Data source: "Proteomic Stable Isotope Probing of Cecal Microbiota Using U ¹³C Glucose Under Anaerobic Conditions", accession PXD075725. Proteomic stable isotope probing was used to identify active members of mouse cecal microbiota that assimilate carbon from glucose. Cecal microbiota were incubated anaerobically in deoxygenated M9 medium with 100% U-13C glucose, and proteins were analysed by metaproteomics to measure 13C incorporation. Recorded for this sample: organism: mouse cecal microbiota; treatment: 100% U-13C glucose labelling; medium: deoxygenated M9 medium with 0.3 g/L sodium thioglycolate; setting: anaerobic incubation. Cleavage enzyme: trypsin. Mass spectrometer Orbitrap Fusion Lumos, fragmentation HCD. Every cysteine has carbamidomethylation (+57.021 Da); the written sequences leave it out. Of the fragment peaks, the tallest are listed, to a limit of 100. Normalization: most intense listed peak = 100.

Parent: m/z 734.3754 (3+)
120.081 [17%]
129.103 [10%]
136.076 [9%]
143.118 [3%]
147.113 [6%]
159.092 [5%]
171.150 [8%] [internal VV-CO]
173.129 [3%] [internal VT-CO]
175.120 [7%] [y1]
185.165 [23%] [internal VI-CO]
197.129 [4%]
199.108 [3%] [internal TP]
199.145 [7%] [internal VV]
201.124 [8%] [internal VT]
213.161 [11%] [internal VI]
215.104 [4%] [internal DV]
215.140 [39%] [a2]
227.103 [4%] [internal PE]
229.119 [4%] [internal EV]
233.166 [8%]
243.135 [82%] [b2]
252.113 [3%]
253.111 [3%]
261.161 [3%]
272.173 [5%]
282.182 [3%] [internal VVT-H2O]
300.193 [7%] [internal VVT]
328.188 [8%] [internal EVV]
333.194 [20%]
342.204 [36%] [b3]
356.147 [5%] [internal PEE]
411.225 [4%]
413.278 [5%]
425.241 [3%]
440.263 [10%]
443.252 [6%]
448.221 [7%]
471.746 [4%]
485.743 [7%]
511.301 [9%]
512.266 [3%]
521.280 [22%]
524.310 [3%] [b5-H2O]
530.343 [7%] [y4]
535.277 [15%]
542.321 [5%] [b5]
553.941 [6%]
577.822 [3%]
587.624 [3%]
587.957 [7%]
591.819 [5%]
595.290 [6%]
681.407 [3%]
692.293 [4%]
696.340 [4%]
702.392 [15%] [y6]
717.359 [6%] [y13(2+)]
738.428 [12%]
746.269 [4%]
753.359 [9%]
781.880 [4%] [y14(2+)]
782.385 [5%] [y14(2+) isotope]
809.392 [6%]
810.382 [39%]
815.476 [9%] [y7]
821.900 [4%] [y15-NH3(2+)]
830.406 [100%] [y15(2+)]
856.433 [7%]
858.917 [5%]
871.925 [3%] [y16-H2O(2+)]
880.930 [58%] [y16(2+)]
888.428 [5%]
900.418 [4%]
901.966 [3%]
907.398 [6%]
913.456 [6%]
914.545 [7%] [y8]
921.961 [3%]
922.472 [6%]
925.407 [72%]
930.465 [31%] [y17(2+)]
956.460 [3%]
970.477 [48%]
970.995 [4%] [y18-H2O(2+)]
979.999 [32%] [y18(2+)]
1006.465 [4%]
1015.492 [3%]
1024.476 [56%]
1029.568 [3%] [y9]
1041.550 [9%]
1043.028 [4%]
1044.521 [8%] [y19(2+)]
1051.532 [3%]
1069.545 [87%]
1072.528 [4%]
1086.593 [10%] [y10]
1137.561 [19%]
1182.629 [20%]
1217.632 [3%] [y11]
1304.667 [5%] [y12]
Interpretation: LEVVTPEESMGDVIGDLNKR (confidence 0.50); alternatively IEVVTPEESMGDVIGDLNKR (confidence 0.50)
Leucine and isoleucine cannot be told apart here.
Precursor neutral mass: 2200.104 Da